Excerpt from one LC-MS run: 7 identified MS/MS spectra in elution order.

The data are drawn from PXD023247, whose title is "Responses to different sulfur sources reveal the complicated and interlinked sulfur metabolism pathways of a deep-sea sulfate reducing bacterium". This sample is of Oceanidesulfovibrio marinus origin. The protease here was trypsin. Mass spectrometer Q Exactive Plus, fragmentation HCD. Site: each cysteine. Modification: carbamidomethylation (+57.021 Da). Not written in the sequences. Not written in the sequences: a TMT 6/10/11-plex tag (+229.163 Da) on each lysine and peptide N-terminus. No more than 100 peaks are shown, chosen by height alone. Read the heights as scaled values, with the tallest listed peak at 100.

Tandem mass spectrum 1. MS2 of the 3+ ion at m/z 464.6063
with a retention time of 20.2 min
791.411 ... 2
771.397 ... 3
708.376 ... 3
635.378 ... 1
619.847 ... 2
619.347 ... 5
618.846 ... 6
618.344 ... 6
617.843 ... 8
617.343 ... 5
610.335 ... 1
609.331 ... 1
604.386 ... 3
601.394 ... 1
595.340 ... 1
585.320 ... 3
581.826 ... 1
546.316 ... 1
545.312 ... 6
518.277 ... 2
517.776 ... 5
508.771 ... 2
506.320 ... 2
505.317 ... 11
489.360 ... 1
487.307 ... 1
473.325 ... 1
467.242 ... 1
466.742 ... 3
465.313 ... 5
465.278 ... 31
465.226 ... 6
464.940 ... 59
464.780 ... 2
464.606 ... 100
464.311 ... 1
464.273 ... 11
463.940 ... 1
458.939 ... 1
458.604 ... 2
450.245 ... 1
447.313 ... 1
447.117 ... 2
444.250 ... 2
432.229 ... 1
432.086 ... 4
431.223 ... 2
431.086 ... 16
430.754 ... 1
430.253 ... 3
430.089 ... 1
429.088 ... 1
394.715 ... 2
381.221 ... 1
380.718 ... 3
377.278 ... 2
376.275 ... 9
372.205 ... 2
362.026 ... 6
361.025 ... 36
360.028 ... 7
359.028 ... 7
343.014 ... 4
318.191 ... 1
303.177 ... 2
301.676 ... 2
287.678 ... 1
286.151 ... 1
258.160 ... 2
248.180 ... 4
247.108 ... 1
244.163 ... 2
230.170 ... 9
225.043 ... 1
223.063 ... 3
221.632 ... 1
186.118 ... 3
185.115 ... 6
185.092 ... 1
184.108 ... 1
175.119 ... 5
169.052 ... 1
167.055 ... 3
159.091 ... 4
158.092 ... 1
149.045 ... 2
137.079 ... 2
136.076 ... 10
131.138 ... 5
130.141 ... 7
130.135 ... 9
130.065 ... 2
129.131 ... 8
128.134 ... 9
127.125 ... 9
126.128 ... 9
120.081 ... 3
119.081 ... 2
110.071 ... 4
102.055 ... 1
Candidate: RESWVEK
Match probability: 99%
Neutral mass: 1390.797 Da
Matched peaks: 376.275 y1, 505.317 y2, 604.386 y3, 258.160 b2(2+), 301.676 b3(2+), 394.715 b4(2+), 444.250 b5(2+), 508.771 b6(2+), 487.307 y2-H2O, 585.320 b3-NH3, 771.397 b4-NH3, 458.604 prec-H2O(3+), 464.606 prec(3+), 102.055 Imm-E, 159.091 Imm-W, 230.170 whole tag, 126.128 tag reporter, 127.125 tag reporter, 128.134 tag reporter, 129.131 tag reporter, 130.135 tag reporter, 130.141 tag reporter, 131.138 tag reporter, 377.278 y1 M+1, 458.939 prec-H2O(3+) M+1, 464.940 prec(3+) M+1, 465.278 prec(3+) M+2, 506.320 y2 M+1

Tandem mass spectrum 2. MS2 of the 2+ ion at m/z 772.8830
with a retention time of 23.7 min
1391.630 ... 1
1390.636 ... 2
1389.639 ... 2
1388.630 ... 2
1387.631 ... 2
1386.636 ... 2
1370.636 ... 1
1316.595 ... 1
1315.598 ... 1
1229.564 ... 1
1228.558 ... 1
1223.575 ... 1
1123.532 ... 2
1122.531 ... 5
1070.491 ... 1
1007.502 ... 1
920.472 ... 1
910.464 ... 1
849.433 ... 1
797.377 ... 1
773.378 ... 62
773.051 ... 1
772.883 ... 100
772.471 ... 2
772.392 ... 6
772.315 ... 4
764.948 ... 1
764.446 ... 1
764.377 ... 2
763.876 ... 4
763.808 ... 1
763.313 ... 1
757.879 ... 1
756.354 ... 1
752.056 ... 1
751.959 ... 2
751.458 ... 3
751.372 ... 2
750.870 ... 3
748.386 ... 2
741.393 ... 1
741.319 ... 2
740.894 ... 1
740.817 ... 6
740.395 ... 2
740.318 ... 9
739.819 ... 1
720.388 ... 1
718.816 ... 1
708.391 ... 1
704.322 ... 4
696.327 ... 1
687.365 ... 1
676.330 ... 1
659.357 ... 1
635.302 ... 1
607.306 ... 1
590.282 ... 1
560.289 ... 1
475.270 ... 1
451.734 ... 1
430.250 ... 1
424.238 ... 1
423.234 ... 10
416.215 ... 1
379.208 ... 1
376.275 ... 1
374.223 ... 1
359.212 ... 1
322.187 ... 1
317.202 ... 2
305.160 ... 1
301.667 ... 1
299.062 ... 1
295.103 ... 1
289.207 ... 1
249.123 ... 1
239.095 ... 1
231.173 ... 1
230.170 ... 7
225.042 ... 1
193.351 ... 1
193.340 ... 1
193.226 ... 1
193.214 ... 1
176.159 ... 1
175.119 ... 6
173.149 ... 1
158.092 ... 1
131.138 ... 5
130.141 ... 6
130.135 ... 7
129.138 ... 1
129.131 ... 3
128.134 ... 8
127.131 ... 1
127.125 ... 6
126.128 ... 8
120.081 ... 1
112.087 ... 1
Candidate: SGTCITASDTFR
Match probability: 99%
Neutral mass: 1543.751 Da
Matched peaks: 175.119 y1, 322.187 y2, 423.234 y3, 696.327 y6, 797.377 y7, 910.464 y8, 1070.491 y9, 1228.558 y11, 317.202 b1, 374.223 b2, 475.270 b3, 635.302 b4, 748.386 b5, 849.433 b6, 920.472 b7, 1007.502 b8, 1122.531 b9, 1223.575 b10, 1370.636 b11, 158.092 y1-NH3, 305.160 y2-NH3, 289.207 a1, 607.306 a4, 720.388 a5, 763.876 prec-H2O(2+), 772.883 prec(2+), 249.123 int. TF, 112.087 Imm-R-NH3, 120.081 Imm-F, 230.170 whole tag, 126.128 tag reporter, 127.125 tag reporter, 127.131 tag reporter, 128.134 tag reporter, 129.131 tag reporter, 129.138 tag reporter, 130.135 tag reporter, 130.141 tag reporter, 131.138 tag reporter, 231.173 whole tag M+1, 424.238 y3 M+1, 764.377 prec-H2O(2+) M+1, 773.378 prec(2+) M+1, 1123.532 b9 M+1, 1229.564 y11 M+1

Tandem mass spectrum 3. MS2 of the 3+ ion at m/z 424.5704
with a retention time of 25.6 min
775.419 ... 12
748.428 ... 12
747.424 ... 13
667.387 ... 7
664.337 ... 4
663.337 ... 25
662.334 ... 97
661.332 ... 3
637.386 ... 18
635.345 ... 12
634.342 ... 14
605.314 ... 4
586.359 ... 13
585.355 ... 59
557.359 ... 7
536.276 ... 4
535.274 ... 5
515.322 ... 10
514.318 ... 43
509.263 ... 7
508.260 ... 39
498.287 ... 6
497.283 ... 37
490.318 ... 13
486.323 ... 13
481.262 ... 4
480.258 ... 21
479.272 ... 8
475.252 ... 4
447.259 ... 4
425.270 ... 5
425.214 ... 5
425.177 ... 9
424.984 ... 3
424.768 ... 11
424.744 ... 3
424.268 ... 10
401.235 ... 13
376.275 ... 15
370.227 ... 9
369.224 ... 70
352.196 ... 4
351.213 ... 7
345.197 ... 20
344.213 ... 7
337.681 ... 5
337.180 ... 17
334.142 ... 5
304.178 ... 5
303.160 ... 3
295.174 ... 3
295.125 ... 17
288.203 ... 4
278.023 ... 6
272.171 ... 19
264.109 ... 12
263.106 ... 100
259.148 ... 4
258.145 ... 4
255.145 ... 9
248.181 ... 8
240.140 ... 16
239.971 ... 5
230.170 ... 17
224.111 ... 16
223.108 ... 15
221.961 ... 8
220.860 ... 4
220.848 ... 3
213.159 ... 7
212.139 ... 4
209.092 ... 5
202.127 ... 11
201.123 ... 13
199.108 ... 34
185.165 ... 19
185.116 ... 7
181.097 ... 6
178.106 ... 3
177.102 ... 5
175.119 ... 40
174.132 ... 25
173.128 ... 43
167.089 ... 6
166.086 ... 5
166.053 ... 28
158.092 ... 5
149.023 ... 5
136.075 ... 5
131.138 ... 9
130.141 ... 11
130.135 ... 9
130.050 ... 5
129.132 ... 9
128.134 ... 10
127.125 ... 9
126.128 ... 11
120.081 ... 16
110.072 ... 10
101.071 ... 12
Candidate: DYPGIQPPR
Match probability: 99%
Neutral mass: 1270.689 Da
Matched peaks: 175.119 y1, 272.171 y2, 369.224 y3, 185.116 y3(2+), 497.283 y4, 667.387 y6, 345.197 b1, 508.260 b2, 605.314 b3, 662.334 b4, 775.419 b5, 158.092 y1-NH3, 255.145 y2-NH3, 351.213 y3-H2O, 352.196 y3-NH3, 479.272 y4-H2O, 634.342 a4, 747.424 a5, 101.071 Imm-Q, 136.075 Imm-Y, 230.170 whole tag, 126.128 tag reporter, 127.125 tag reporter, 128.134 tag reporter, 129.132 tag reporter, 130.135 tag reporter, 130.141 tag reporter, 131.138 tag reporter, 370.227 y3 M+1, 498.287 y4 M+1, 509.263 b2 M+1, 663.337 b4 M+1, 664.337 b4 M+2, 748.428 a5 M+1

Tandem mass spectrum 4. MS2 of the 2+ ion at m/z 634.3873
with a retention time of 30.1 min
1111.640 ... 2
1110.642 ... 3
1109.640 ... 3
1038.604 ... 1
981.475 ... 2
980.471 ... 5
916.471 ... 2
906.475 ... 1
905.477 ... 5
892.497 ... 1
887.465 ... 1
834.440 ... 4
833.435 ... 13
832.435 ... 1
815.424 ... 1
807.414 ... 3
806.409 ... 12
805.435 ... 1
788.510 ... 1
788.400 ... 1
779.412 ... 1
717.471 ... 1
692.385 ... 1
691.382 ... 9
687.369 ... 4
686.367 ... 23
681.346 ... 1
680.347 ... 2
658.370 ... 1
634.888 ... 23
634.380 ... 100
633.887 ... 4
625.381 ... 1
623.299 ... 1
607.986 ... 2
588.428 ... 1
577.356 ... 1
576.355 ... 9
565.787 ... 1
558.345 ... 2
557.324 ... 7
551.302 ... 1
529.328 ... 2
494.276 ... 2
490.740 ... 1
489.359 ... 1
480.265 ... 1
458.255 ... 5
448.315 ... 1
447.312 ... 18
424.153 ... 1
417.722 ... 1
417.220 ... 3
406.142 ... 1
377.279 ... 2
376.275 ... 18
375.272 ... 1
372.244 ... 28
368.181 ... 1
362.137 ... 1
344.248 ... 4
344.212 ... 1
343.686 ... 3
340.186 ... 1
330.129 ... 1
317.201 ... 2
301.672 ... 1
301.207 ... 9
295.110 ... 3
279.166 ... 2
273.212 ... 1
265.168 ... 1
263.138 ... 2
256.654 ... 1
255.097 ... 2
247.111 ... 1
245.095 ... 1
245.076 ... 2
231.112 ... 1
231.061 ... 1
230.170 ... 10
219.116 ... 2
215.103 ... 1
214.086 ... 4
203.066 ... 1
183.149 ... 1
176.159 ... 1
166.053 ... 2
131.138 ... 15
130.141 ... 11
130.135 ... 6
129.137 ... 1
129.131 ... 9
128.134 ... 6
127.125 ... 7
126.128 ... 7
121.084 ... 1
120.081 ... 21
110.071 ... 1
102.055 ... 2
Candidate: SYAEVIK
Match probability: 90%
Neutral mass: 1266.760 Da
Matched peaks: 376.275 y1, 489.359 y2, 588.428 y3, 717.471 y4, 788.510 y5, 317.201 b1, 480.265 b2, 551.302 b3, 680.347 b4, 779.412 b5, 892.497 b6, 625.381 prec-H2O(2+), 102.055 Imm-E, 230.170 whole tag, 126.128 tag reporter, 127.125 tag reporter, 128.134 tag reporter, 129.131 tag reporter, 129.137 tag reporter, 130.135 tag reporter, 130.141 tag reporter, 131.138 tag reporter, 377.279 y1 M+1, 681.346 b4 M+1

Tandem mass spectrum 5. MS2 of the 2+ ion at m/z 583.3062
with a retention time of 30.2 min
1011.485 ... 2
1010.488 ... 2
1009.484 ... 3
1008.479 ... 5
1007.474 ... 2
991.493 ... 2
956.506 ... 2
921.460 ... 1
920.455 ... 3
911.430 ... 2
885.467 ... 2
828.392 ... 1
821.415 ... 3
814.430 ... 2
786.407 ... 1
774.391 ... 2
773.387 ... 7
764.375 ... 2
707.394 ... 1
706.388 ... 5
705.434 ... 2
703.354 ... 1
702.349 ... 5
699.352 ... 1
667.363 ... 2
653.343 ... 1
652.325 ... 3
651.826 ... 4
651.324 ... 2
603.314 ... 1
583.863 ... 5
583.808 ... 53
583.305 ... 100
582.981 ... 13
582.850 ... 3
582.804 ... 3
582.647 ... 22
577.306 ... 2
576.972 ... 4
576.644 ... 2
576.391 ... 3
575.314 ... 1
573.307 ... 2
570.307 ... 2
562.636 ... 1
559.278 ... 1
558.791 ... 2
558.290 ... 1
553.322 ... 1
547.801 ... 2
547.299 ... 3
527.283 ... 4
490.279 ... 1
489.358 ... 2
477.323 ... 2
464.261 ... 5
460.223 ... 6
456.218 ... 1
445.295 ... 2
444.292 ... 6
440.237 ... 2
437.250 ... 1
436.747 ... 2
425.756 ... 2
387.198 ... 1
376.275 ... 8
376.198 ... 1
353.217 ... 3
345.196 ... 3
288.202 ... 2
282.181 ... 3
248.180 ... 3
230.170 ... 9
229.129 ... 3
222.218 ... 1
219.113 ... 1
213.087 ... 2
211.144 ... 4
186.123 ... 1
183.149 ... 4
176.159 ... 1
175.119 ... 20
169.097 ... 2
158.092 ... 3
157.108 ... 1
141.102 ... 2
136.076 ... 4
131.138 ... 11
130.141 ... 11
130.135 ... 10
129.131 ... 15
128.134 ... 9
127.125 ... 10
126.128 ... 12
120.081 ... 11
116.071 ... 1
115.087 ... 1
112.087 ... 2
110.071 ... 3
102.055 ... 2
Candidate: DDLEAFAR
Match probability: 99%
Neutral mass: 1164.598 Da
Matched peaks: 175.119 y1, 464.261 y4, 706.388 y6, 821.415 y7, 345.196 b1, 460.223 b2, 573.307 b3, 702.349 b4, 773.387 b5, 920.455 b6, 991.493 b7, 157.108 y1-H2O, 158.092 y1-NH3, 229.129 y2-NH3, 376.198 y3-NH3, 583.305 prec(2+), 102.055 Imm-E, 112.087 Imm-R-NH3, 120.081 Imm-F, 230.170 whole tag, 126.128 tag reporter, 127.125 tag reporter, 128.134 tag reporter, 129.131 tag reporter, 130.135 tag reporter, 130.141 tag reporter, 131.138 tag reporter, 583.808 prec(2+) M+1, 703.354 b4 M+1, 707.394 y6 M+1, 774.391 b5 M+1, 921.460 b6 M+1

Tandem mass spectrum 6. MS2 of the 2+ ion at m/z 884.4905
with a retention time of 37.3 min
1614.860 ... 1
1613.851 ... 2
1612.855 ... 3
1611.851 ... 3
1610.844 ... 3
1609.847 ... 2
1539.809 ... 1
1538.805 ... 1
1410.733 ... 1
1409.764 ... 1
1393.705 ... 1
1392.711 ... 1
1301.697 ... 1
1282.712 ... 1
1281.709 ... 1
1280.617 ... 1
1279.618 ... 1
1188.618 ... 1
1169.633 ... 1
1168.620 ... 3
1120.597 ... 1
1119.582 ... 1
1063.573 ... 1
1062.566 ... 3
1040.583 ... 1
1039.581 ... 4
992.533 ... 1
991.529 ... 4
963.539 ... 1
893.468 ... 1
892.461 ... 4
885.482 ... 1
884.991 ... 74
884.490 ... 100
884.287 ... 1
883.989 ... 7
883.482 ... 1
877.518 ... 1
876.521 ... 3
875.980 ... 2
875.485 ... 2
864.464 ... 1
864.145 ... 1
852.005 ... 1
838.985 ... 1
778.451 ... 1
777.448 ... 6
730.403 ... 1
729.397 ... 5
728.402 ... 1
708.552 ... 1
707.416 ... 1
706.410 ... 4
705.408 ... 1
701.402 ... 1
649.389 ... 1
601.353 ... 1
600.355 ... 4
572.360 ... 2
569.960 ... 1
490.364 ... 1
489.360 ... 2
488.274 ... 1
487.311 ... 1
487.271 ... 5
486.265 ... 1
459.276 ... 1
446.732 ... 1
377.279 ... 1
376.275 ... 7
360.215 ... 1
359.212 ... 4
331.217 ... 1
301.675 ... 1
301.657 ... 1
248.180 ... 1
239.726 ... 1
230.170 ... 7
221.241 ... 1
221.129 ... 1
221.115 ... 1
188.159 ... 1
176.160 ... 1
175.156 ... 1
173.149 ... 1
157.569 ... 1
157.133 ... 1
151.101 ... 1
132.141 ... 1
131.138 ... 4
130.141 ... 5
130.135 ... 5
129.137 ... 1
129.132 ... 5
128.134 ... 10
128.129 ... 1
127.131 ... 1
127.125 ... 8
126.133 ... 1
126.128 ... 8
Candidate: EQIEYVAGCIK
Match probability: 99%
Neutral mass: 1766.966 Da
Matched peaks: 376.275 y1, 489.360 y2, 649.389 y3, 706.410 y4, 777.448 y5, 876.521 y6, 1039.581 y7, 1168.620 y8, 1281.709 y9, 1409.764 y10, 359.212 b1, 487.271 b2, 600.355 b3, 729.397 b4, 892.461 b5, 991.529 b6, 1062.566 b7, 1119.582 b8, 1279.618 b9, 1392.711 b10, 331.217 a1, 459.276 a2, 572.360 a3, 701.402 a4, 864.464 a5, 963.539 a6, 875.485 prec-H2O(2+), 875.980 prec-NH3(2+), 884.490 prec(2+), 230.170 whole tag, 126.128 tag reporter, 126.133 tag reporter, 127.125 tag reporter, 127.131 tag reporter, 128.129 tag reporter, 128.134 tag reporter, 129.132 tag reporter, 129.137 tag reporter, 130.135 tag reporter, 130.141 tag reporter, 131.138 tag reporter, 132.141 tag reporter M+1, 360.215 b1 M+1, 377.279 y1 M+1, 488.274 b2 M+1, 490.364 y2 M+1, 601.353 b3 M+1, 707.416 y4 M+1, 730.403 b4 M+1, 778.451 y5 M+1, 877.518 y6 M+1, 884.991 prec(2+) M+1, 893.468 b5 M+1, 992.533 b6 M+1, 1040.583 y7 M+1, 1063.573 b7 M+1, 1169.633 y8 M+1, 1280.617 b9 M+1, 1282.712 y9 M+1, 1393.705 b10 M+1

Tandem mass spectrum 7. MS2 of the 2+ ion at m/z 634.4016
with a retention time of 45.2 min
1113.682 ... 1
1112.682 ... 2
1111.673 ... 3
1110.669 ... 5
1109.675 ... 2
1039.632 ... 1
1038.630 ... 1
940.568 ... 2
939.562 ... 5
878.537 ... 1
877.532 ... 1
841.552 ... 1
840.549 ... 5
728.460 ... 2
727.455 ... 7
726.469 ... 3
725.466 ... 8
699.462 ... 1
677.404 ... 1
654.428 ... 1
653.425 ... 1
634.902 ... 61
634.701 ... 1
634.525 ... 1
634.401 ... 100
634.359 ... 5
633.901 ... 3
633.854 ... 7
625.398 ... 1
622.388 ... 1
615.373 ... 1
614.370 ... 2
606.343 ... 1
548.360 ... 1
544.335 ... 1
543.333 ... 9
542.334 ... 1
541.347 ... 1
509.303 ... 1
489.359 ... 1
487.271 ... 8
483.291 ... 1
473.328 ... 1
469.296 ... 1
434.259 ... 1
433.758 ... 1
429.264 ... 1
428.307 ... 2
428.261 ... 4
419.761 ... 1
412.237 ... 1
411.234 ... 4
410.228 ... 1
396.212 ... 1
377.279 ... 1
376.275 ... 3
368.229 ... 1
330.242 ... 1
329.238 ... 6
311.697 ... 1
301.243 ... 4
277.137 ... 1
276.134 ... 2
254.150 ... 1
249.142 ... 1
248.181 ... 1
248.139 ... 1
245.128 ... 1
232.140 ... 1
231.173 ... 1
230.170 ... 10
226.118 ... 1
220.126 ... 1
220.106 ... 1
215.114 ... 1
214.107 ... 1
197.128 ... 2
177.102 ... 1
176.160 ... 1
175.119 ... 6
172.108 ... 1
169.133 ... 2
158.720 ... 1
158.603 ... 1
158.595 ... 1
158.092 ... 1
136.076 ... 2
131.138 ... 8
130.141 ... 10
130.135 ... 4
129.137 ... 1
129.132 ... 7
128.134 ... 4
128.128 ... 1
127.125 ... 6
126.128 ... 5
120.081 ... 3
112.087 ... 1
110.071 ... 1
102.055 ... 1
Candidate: VVDALIPVGR
Match probability: 99%
Neutral mass: 1266.789 Da
Matched peaks: 175.119 y1, 232.140 y2, 428.261 y4, 541.347 y5, 654.428 y6, 725.466 y7, 939.562 y9, 329.238 b1, 428.307 b2, 543.333 b3, 614.370 b4, 727.455 b5, 158.092 y1-NH3, 215.114 y2-NH3, 411.234 y4-NH3, 301.243 a1, 699.462 a5, 625.398 prec-H2O(2+), 634.401 prec(2+), 169.133 int. PV-CO, 197.128 int. PV, 254.150 int. PVG, 112.087 Imm-R-NH3, 230.170 whole tag, 126.128 tag reporter, 127.125 tag reporter, 128.128 tag reporter, 128.134 tag reporter, 129.132 tag reporter, 129.137 tag reporter, 130.135 tag reporter, 130.141 tag reporter, 131.138 tag reporter, 231.173 whole tag M+1, 330.242 b1 M+1, 412.237 y4-NH3 M+1, 429.264 y4 M+1, 544.335 b3 M+1, 615.373 b4 M+1, 634.902 prec(2+) M+1, 726.469 y7 M+1, 728.460 b5 M+1, 940.568 y9 M+1